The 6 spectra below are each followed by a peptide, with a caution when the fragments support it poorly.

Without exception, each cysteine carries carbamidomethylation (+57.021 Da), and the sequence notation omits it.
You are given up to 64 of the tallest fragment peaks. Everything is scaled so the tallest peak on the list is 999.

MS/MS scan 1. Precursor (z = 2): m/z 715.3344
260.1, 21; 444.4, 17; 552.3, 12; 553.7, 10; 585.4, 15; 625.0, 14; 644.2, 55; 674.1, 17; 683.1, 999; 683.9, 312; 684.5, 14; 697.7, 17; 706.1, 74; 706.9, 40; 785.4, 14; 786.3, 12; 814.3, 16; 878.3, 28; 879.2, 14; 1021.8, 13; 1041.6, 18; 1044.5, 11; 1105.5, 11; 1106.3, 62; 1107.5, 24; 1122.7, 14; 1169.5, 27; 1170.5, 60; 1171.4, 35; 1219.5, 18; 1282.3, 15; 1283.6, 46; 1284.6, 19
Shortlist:
* SRAEAESM[+15.9949]YQ[+0.9840]IK | very high, 98%
Assignments:
y2	260.1
y4	552.3
b6	644.2
b8	878.3
b8 isotope	879.2
y10-NH3	1169.5
b10	1170.5
b10 isotope	1171.4
b11	1283.6
b11 isotope	1284.6

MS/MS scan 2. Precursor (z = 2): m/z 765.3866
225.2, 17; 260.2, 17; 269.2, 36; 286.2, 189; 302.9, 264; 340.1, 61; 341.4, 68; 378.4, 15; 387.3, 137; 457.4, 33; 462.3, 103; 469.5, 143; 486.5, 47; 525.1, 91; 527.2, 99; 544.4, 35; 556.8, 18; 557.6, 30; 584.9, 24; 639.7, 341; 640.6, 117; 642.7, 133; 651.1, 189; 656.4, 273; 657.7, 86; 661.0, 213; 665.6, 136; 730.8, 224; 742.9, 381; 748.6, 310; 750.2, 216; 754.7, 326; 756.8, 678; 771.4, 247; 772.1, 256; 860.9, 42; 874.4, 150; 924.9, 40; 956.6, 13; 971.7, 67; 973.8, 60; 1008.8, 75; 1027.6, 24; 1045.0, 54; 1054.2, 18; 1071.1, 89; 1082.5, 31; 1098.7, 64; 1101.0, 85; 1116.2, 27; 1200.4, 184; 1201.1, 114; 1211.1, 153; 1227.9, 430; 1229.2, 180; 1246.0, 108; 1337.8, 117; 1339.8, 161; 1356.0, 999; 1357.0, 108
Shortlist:
* REEAAVDAQ[+0.9840]QQKR | low, 60%
* REEAAVDAQQQ[+0.9840]KR | very low, 25%
* REEAAVDAQQ[+0.9840]QKR | very low, 10%
Assignments (top candidate):
b2-NH3	269.2
b2	286.2
a3	387.3
b6	656.4
precursor-H2O 2+	756.8
b7	771.4
y7	874.4
y8-NH3	956.6
y9-NH3	1027.6
b10-NH3	1082.5
y10-NH3	1098.7

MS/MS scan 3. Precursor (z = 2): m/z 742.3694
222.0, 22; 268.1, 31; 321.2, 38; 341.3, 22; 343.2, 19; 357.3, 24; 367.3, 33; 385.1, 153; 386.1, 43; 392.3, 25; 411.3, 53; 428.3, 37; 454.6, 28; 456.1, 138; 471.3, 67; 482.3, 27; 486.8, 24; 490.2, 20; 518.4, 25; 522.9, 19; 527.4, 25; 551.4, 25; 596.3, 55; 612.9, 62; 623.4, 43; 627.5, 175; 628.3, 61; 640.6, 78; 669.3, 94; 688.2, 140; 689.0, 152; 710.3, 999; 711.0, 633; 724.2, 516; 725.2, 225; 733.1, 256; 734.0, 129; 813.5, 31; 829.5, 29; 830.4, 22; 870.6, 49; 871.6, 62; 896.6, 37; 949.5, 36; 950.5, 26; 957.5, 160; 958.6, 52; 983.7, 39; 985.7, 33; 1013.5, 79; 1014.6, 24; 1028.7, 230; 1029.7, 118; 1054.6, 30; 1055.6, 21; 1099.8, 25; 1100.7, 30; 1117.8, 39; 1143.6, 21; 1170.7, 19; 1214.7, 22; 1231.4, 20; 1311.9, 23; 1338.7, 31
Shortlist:
* [+42.0106]-MGPGAASGGERPNLK | moderate, 80%
Assignments:
b4-H2O	367.3
b4	385.1
b4 isotope	386.1
a5	428.3
b5	456.1
y4	471.3
b6	527.4
b7-H2O	596.3
y5	627.5
y5 isotope	628.3
b14 2+	669.3
b9-H2O	710.3
precursor-H2O 2+	733.1
y7	813.5
a10	829.5
y8	870.6
y9	957.5
y9 isotope	958.6
b11	1013.5
b11 isotope	1014.6
y10	1028.7
y10 isotope	1029.7
y11	1099.8

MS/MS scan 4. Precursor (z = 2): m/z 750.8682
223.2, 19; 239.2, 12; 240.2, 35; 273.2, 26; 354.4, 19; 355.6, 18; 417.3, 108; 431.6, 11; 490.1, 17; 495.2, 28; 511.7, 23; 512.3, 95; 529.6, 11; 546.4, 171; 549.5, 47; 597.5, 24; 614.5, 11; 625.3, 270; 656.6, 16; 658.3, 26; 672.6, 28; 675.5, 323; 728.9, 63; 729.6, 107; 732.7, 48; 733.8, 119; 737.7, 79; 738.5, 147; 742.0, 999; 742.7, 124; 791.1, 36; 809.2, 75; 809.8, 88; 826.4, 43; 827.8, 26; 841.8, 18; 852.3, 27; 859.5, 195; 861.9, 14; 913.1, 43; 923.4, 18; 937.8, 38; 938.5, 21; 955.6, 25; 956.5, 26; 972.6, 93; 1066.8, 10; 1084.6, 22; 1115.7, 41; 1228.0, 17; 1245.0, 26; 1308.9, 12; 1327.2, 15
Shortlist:
* QQEE[+14.0157]LLAEENQR | moderate, 80%
* QQE[+14.0157]ELLAEENQR | very low, 10%
Assignments (top candidate):
b2-NH3	240.2
y3	417.3
b4-NH3	512.3
y4	546.4
y9-H2O 2+	549.5
b5-NH3	625.3
y5-NH3	658.3
y5	675.5
y6-NH3	729.6
b6-NH3	738.5
precursor-H2O 2+	742.0
b7	826.4
y7	859.5
b8-NH3	938.5
y8	972.6
b9	1084.6
y9	1115.7

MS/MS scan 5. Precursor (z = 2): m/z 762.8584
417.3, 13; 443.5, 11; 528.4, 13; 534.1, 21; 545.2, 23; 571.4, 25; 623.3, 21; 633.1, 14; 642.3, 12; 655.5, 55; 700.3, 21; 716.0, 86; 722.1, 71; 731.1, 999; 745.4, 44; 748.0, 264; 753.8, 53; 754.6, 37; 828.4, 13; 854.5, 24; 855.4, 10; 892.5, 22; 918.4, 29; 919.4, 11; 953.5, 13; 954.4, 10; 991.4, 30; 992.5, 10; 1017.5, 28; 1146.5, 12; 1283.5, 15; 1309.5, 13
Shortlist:
* [+26.0157]-SQYEVM[+15.9949]AEQNRK | very low, 35%
Assignments:
b4	534.1
y4	545.2
y6	745.4
precursor-H2O 2+	753.8
y7	892.5
y8	991.4
y8 isotope	992.5

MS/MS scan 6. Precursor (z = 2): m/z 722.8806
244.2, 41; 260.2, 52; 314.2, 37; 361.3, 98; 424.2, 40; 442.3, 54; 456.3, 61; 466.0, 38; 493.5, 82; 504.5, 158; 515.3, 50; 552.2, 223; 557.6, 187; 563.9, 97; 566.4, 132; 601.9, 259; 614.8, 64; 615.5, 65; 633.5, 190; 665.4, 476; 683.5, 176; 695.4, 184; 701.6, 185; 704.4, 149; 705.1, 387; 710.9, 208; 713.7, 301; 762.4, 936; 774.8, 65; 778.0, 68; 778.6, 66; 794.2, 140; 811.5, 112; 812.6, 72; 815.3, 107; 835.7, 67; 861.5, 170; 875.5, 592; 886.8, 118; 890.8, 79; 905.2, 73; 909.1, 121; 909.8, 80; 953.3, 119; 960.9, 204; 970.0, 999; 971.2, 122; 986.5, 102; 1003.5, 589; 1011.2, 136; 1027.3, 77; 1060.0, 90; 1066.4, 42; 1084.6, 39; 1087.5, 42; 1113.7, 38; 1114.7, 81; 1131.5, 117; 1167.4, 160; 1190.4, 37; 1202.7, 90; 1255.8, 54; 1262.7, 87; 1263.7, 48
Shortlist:
* ELAQQIEEE[+14.0157]TIK | moderate, 80%
* ELAQQIEE[+14.0157]ETIK | very low, 10%
Assignments (top candidate):
y2	260.2
b3	314.2
y3	361.3
b4-H2O	424.2
b4	442.3
y8-H2O 2+	493.5
y4	504.5
b5-H2O	552.2
y9-H2O 2+	557.6
y9 2+	566.4
y10 2+	601.9
y5	633.5
b6-H2O	665.4
b6	683.5
precursor-H2O 2+	713.7
y6	762.4
y7	875.5
y8-NH3	986.5
y8	1003.5
b9	1084.6
y9-H2O	1113.7
y9	1131.5
y10	1202.7

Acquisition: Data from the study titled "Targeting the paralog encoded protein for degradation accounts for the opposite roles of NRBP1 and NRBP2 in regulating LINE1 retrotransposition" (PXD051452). Species sampled: Homo sapiens. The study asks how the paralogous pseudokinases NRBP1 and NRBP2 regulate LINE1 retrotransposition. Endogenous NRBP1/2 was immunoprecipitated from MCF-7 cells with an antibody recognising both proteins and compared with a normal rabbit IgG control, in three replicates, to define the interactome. The digest was prepared with trypsin. Fragments were measured at unit resolution, so match them within 0.5 m/z.